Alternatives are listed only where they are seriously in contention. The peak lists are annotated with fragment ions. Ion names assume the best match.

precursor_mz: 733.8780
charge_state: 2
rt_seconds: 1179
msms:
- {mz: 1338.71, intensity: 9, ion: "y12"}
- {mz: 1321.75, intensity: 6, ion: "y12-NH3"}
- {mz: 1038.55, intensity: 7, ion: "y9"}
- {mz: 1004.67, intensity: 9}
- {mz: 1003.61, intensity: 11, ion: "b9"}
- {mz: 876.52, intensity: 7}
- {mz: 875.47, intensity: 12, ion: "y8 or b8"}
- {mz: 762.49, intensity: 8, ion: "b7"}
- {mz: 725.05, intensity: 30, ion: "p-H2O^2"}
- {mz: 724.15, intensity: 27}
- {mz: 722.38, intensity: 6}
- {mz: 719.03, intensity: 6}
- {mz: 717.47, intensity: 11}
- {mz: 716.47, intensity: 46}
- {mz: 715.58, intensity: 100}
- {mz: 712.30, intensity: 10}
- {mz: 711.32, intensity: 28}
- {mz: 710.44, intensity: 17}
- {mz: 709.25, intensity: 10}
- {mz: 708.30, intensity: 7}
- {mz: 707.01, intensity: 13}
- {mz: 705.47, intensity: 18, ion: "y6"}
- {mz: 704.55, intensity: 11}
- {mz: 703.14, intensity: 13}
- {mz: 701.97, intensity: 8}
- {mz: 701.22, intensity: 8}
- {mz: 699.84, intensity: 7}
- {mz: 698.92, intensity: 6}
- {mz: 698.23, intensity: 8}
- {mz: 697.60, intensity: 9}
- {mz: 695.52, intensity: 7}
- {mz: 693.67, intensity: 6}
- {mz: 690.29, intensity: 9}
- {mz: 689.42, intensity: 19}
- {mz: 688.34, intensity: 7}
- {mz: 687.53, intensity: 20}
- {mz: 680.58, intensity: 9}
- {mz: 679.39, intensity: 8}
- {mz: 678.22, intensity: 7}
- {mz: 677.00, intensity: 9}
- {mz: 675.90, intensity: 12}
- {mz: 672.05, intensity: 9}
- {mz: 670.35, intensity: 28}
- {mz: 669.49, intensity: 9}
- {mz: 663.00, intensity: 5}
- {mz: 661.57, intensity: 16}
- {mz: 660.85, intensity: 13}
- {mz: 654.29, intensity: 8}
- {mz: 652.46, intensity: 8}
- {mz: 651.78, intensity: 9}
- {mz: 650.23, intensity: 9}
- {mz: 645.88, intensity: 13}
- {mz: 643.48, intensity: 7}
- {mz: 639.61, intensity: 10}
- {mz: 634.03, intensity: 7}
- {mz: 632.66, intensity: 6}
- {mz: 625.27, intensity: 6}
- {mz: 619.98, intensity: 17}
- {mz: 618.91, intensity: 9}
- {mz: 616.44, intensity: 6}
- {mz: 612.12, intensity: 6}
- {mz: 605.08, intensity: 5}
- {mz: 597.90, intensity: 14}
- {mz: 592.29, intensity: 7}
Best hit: KDGKYGLIQTSEQ
P(correct): 0.99
Not ruled out: none in contention
Mods: none
Formula: C63H103N17O23
Monoisotopic mass: 1465.7413 Da
Mass error: +0.1 ppm
Explained intensity: 12%
Bonds covered: 4 of 12
Species: Staphylococcus aureus
Neutral mass: 1465.741 Da
Residues the ladder does not order: D2-K4, Y5-L7, I8-Q9, T10-Q13

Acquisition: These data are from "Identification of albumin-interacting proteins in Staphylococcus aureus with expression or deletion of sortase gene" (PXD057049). Species sampled: Staphylococcus aureus. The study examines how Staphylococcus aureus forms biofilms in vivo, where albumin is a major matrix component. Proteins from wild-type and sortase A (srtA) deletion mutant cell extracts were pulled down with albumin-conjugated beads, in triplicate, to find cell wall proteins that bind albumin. Sample conditions: genotype: wild type; treatment: albumin bait; extract: albumin pull-down. enzyme=trypsin. Recorded with CID fragmentation (instrument: LTQ Orbitrap Elite). Fragments were measured at unit resolution, so match them within 0.5 m/z.